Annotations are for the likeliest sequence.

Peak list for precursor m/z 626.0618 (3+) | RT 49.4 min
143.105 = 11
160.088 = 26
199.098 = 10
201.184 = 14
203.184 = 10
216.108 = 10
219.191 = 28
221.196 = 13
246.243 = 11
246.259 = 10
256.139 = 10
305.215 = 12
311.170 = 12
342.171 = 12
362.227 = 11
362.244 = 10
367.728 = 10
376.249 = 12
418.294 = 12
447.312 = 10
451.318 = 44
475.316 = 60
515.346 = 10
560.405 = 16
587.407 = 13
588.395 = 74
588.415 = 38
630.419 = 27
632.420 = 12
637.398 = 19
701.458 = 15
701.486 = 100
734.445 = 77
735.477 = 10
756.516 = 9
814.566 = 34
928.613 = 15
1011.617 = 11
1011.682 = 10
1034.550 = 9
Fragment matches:
| m/z | ion |
|---|---|
| 451.318 | y1 |
| 637.398 | y2 |
| 734.445 | y3 |
| 367.728 | y3^2 |
| 362.227 | b1 |
| 475.316 | b2 |
| 588.395 | b3 |
| 701.486 | b4 |
| 814.566 | b5 |
| 928.613 | b6 |
| 560.405 | a3 |
Call: (itraq8)-GLLIINTLPWK(itraq8) (0.99)
Mods: an iTRAQ 8-plex tag on the N-terminus and an iTRAQ 8-plex tag on K11
Formula: C76[13C]14H150N20[15N]2O20
Species: Mus musculus
Measured neutral mass: 1875.164 Da

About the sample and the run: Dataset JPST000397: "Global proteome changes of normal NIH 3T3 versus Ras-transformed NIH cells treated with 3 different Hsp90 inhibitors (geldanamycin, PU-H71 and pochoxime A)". Species of origin: Mus musculus. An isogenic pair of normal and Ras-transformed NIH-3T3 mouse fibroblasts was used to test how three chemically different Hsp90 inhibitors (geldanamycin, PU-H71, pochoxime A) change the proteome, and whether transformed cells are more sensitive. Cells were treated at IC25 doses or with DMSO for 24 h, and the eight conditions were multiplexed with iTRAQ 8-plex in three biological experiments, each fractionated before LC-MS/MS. Experimental condition: material: cultured fibroblast cells; time: 24 h treatment; medium: DMEM with 10% fetal bovine serum; mixed in run: normal NIH-3T3 and Ras-transformed NIH-3T3 cells treated with vehicle (DMSO), geldanamycin, PU-H71 or pochoxime A. Digestion enzyme: trypsin. The instrument in this experiment was TripleTOF 5600.